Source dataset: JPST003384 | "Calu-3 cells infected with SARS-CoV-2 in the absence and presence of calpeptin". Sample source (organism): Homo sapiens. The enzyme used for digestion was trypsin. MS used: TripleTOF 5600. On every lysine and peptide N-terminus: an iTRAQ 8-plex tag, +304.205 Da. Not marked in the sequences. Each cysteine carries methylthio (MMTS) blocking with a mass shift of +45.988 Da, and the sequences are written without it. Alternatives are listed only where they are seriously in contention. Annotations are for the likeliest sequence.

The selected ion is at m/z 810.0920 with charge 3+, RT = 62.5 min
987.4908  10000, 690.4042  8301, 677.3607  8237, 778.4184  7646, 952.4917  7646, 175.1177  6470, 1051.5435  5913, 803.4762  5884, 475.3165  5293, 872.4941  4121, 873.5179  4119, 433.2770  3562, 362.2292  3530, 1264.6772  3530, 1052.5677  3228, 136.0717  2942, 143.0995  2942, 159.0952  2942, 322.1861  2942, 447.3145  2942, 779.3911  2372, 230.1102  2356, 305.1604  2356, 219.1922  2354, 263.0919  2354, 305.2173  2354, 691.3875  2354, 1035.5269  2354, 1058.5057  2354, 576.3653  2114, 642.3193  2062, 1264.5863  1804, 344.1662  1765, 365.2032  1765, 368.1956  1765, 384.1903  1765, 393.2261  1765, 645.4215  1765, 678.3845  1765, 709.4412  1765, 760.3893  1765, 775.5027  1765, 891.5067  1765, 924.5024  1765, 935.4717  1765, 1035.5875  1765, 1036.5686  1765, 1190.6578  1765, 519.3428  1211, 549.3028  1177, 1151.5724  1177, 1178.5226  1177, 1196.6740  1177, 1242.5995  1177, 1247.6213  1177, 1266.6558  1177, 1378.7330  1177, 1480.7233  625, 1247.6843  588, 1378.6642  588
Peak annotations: 175.12 [y1] | 305.16 [y2-NH3] | 322.19 [y2] | 362.23 [b1] | 447.31 [a2] | 475.32 [b2] | 576.37 [b3] | 677.36 [y6] | 690.40 [b4] | 778.42 [y7] | 891.51 [y8] | 935.47 [b6-NH3] | 952.49 [b6] | 1051.54 [b7] | 1247.62 [y13-NH3]
Rank 1: GITNLCVIGGDGSLTGANLFR [0.65] / GITNLCVIGGDGSLTGANIFR [0.35]
The I/L forms fit the peaks equally well.